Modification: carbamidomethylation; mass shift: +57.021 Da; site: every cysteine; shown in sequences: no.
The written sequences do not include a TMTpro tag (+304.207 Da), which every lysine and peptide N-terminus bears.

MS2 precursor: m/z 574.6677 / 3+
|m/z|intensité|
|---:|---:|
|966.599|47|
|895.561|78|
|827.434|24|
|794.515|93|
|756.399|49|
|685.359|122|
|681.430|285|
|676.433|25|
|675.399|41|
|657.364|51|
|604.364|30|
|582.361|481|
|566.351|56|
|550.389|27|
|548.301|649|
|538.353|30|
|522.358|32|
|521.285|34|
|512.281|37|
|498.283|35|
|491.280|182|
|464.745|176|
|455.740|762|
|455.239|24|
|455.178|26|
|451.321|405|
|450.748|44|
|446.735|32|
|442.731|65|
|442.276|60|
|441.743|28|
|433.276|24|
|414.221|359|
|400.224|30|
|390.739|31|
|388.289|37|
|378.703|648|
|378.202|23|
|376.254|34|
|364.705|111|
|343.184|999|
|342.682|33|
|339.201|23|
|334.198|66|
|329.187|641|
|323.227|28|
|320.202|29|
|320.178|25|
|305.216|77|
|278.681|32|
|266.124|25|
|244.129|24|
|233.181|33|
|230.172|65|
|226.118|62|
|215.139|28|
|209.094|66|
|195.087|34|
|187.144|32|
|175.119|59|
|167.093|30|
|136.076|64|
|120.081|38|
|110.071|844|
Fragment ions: 343.184 b4++, 110.071 imm(H), 455.740 b7-H2O++, 548.301 b3+, 378.703 b5++, 582.361 y2+, 451.321 y1+, 414.221 b6++, 681.430 y3+, 491.280 b2+, 464.745 b7++, 685.359 b4+, 794.515 y4+, 895.561 y5+, 305.216 cleaved tag, 226.118 AAT-H2O internal, 657.364 a4+, 756.399 b5+, 966.599 y6+, 512.281 b8-H2O++, 521.285 b8++, 195.087 GH internal, 376.254 b1+, 187.144 TL-CO internal, 167.093 GH-CO internal, 215.139 TL internal, 266.124 GHA internal, 827.434 b6+, 244.129 AAT internal
Putative peptide: ADGHAATLVMK
P(correct): 99%
Elemental formula: C63[13C]14H130N16[15N]4O21S
Cleavages seen: 10 of 10
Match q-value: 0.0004
Stretches of unproven order: none

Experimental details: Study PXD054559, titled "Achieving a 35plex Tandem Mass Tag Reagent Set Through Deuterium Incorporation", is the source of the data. The origin of the sample is Homo sapiens. The enzyme used for digestion was trypsin. Precursor fragmentation: HCD.